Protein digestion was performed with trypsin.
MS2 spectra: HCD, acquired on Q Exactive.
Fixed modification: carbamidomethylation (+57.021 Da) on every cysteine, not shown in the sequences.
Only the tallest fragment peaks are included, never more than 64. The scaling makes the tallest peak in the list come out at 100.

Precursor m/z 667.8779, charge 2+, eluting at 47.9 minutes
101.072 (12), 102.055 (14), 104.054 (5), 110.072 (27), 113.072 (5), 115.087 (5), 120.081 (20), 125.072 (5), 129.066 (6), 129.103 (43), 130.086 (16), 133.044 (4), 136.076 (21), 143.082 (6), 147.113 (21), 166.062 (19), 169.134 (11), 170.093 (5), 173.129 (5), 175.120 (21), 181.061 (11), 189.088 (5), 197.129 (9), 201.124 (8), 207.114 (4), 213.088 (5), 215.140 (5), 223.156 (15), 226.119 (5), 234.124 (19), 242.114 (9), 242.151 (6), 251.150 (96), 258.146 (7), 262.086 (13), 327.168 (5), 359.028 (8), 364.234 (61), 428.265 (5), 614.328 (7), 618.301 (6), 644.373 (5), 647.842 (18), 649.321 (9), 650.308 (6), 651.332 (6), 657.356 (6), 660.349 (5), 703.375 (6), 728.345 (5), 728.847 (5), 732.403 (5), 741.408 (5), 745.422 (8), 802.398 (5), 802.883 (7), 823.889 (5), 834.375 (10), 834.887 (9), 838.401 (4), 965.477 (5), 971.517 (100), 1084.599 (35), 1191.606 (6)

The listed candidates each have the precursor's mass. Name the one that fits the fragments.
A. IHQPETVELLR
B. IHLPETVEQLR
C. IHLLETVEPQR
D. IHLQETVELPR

Answer: B (IHLPETVEQLR). Ion types: b and y; matched: 3 for A, 7 for B, 5 for C and 5 for D.

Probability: 0.99
Fragment assignments: 971.517 [y8], 251.150 [b2], 364.234 [b3], 1084.599 [y9], 110.072 [immonium H], 175.120 [y1], 223.156 [a2], 102.055 [immonium E], 101.072 [immonium Q], 745.422 [y6], 201.124 [internal TV], 242.151 [internal QL], 173.129 [internal TV-CO], 644.373 [y5]